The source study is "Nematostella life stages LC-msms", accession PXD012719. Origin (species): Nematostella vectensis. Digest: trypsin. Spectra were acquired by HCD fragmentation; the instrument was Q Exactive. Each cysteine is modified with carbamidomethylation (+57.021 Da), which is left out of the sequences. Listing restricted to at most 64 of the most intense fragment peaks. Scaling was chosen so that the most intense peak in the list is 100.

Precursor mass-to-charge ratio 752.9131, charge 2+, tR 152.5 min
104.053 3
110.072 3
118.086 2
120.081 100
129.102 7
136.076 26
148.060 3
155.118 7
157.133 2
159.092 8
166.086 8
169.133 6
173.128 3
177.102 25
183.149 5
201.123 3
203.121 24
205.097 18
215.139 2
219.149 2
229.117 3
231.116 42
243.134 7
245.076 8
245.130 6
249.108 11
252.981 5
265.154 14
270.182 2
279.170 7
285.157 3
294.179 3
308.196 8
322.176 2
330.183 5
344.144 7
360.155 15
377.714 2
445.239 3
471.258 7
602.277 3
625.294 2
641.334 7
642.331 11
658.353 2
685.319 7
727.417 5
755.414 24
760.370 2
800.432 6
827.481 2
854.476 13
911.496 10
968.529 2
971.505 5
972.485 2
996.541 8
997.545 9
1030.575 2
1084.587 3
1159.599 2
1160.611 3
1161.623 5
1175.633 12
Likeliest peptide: VMVPPLYGNIVGFV, probability 99%
Modifications: none
Chemical formula: C73H113N15O17S
Explained intensity: 53%
Bonds covered: 8 of 13
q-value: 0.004
Protein: FAS1 domain-containing protein (NEMVEDRAFT_v1g957, A7SGF8)
Species: Nematostella vectensis
Precursor neutral mass: 1503.812 Da
Specificity: one end was not made by the enzyme
Residues the ladder does not order: V1-M2, P4-Y7, G8-N9
What each peak is: 104.05 -> immonium M; 118.09 -> y1; 120.08 -> immonium F; 136.08 -> immonium Y; 177.10 -> int GF-28; 203.12 -> a2; 205.10 -> int GF; 231.12 -> b2; 265.15 -> y2; 270.18 -> int IVG; 285.16 -> int GNI; 294.18 -> int VPP; 308.20 -> int PPL; 322.18 -> y3; 330.18 -> b3; 471.26 -> int PPLY; 658.35 -> int PLYGNI; 800.43 -> b7; 971.51 -> b9; 1084.59 -> b10